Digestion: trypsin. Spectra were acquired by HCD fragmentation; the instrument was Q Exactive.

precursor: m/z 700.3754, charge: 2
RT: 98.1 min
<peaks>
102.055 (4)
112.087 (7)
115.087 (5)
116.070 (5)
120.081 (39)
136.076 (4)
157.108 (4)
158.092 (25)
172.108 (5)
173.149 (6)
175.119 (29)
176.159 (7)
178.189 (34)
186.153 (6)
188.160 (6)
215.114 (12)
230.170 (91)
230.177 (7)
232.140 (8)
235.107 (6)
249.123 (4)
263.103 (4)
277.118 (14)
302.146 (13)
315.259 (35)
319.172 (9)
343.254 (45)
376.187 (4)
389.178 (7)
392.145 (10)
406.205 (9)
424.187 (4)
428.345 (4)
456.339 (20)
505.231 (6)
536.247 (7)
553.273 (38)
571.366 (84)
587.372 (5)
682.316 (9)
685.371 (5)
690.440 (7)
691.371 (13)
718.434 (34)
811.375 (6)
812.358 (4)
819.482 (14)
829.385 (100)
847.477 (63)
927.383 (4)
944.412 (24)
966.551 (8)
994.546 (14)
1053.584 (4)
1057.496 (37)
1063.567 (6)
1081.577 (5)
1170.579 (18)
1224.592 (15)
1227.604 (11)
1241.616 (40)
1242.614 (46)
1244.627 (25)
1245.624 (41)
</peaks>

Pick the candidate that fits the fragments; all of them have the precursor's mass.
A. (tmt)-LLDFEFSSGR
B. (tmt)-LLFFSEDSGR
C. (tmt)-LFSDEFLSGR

(A)
Matched ions (b and y): 16 for A, 9 for B and 6 for C.

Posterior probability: 99%
Fragment assignments: y_1 = 175.119; y_2 = 232.140; y_3 = 319.172; y_4 = 406.205; y_5 = 553.273; y_6 = 682.316; y_7 = 829.385; y_8 = 944.412; y_9 = 1057.496; b_1 = 343.254; b_2 = 456.339; b_3 = 571.366; b_4 = 718.434; b_5 = 847.477; b_6 = 994.546; b_7 = 1081.577; y_1-H2O = 157.108; y_1-NH3 = 158.092; y_2-NH3 = 215.114; y_3-NH3 = 302.146; y_4-NH3 = 389.178; y_5-NH3 = 536.247; y_7-H2O = 811.375; y_7-NH3 = 812.358; y_8-NH3 = 927.383; b_7-H2O = 1063.567; a_1 = 315.259; a_2 = 428.345; a_4 = 690.440; a_5 = 819.482; a_6 = 966.551; a_7 = 1053.584; prec-H2O²⁺ = 691.371; int(FS) = 235.107; int(FE-CO) = 249.123; int(DF) = 263.103; int(FE) = 277.118; int(LDF) = 376.187; int(DFE) = 392.145; int(FEF) = 424.187; int(LDFE) = 505.231; E immonium = 102.055; R-NH3 immonium = 112.087; F immonium = 120.081; intact tag = 230.170